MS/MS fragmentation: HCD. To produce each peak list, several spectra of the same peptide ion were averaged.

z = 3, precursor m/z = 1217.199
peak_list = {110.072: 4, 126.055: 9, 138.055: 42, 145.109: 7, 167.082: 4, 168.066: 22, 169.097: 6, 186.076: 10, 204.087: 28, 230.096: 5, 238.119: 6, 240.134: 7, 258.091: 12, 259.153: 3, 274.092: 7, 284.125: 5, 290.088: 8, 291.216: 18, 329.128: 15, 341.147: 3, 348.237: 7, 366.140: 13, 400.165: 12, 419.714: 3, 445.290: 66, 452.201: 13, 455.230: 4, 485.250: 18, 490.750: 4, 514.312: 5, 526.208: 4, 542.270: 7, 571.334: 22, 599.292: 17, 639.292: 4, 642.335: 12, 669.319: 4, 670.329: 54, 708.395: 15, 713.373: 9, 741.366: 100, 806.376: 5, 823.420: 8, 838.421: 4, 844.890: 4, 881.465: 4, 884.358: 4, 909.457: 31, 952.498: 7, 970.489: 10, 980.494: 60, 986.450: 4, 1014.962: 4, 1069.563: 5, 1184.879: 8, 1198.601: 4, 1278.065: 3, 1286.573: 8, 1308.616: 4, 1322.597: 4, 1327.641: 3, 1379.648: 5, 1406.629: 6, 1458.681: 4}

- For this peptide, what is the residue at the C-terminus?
  K = lysine.

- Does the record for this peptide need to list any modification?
  Yes. Modification(s): an iTRAQ 4-plex tag on the N-terminus, carbamidomethylation on C13, phosphorylation on S32 and an iTRAQ 4-plex tag on K35.

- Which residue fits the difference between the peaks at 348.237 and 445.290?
  A gap of 97.053 fits proline (P), residue mass 97.053.

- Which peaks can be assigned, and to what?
  y1 (291.216), y2 (348.237), y3 (445.290), y6 (806.376), b2 (259.153), b4 (485.250), b5 (542.270), b6 (599.292), b7 (670.329), b8 (741.366), b9 (838.421), b10 (909.457), b11 (980.494), b14 (1308.616), b15 (1379.648), y4-H3PO4 (514.312), y5-H3PO4 (571.334), y6-H3PO4 (708.395), y7-H3PO4 (823.420), y7-H2O(2+) (452.201), y8-H3PO4 (970.489), y9-H3PO4 (1069.563), y10-H3PO4 (1198.601), y11-H3PO4 (1327.641), y12-H3PO4 (1458.681), y14-H3PO4(2+) (844.890), y17-H3PO4(2+) (986.450), y18-H3PO4(2+) (1014.962), y24-H3PO4(2+) (1286.573), a7 (642.335), a8 (713.373), a10 (881.465), a11 (952.498), internal AP (169.097), internal PC[Carbamidomethyl]-CO (230.096), internal AAP (240.134), internal PC[Carbamidomethyl] (258.091), internal GPE (284.125), internal APC[Carbamidomethyl] (329.128), internal GPEG (341.147), internal FDH (400.165), H immonium (110.072), cleaved tag (145.109)

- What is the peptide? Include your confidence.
  1. [iTRAQ4plex]-GGPEGGAAPAAPC[Carbamidomethyl]AAGSGPADTEMEEVFDHGS[Phospho]PGK[iTRAQ4plex], probability 99%